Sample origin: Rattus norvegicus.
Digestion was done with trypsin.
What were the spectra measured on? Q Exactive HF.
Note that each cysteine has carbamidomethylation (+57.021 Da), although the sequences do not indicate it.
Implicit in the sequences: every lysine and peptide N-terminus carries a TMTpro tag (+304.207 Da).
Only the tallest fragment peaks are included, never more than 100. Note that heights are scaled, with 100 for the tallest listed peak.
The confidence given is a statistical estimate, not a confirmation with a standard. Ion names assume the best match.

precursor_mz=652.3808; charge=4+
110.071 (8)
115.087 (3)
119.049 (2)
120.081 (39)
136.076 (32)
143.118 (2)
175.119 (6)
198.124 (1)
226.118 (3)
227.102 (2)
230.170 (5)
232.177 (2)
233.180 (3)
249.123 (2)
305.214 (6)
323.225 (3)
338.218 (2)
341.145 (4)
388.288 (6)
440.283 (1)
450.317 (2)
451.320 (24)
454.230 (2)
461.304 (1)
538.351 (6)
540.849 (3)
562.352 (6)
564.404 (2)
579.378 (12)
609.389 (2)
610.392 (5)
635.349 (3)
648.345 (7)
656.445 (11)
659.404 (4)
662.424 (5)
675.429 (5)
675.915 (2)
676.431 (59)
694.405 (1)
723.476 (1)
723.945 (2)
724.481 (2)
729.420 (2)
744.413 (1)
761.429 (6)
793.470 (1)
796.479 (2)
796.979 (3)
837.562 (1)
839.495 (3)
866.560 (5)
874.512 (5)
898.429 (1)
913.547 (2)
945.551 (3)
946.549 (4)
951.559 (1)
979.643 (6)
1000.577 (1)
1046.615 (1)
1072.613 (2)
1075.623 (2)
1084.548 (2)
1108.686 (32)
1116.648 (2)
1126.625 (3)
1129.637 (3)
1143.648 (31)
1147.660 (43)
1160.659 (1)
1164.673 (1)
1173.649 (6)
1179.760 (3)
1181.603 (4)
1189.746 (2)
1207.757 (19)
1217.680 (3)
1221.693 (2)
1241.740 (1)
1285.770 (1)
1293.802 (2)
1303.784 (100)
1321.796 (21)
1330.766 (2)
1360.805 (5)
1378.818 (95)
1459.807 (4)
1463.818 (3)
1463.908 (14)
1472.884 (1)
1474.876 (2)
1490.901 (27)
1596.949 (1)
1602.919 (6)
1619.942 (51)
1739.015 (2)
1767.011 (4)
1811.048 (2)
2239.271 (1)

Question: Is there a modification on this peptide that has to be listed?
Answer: No modifications to list.

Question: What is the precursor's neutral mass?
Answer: Neutral mass: 2605.494 Da; formula: (m/z − 1.00728) × 4.

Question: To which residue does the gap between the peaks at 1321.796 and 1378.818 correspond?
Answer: Between the peaks lies a gap of 57.022, matching glycine (G), for which the residue mass is 57.021.

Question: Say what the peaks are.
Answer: 120.081: imm F; 136.076: imm Y; 198.124: internal PQ-CO; 226.118: internal PQ; 305.214: intact tag; 451.320: y_1; 562.352: y_2-NH3; 579.378: y_2; 659.404: y_3-NH3; 676.431: y_3; 839.495: y_4; 866.560: b_2; 979.643: b_3; 1108.686: b_4; 1179.760: a_5; 1189.746: b_5-H2O; 1207.757: b_5; 1293.802: a_6; 1303.784: b_6-H2O; 1321.796: b_6; 1360.805: b_7-H2O; 1378.818: b_7; 1474.876: b_8-NH3

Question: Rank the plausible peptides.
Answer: KELEVNGIEFYPQK [0.98]

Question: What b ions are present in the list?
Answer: b2, b3, b4, b5, b6 and b7.